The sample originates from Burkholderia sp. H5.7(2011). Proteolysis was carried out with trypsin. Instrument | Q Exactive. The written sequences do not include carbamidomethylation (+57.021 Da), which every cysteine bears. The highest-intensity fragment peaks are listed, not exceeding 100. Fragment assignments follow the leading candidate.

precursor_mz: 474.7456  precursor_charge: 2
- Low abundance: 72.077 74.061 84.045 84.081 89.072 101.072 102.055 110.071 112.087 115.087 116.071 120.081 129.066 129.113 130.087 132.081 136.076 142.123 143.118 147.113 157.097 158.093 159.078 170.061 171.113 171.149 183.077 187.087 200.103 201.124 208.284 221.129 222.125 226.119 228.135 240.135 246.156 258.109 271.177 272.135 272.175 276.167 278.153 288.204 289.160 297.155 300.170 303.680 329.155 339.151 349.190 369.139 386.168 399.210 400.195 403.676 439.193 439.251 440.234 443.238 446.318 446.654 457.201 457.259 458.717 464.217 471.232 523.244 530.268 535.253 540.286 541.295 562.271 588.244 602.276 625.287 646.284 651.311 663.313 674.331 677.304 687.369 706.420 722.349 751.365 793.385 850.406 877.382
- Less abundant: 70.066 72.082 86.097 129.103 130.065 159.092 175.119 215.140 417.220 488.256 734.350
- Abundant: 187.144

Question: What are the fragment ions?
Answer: a1 74.061, Imm-Q-NH3 84.045, Imm-K-NH3 84.081, Imm-L/I 86.097, Imm-Q 101.072, y1-H2O 129.103, y1-NH3 130.087, y1 147.113, a2 187.144, b2 215.140, int. ADA 258.109, y2 278.153, y3 349.190, int. AQAD 386.168, y4 464.217, y5 535.253, y6-NH3 646.284, y6 663.313, y7 734.350

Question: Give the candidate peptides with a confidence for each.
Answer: TIAQADAMK
Estimated confidence: high, 99%
Also possible: none close

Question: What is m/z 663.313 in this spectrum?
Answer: The annotation at m/z 663.313 is y6, which stands for the last 6 residues (QADAMK), charge 1+.

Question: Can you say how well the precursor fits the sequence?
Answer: Expected m/z 474.7446; deviation +2.1 ppm.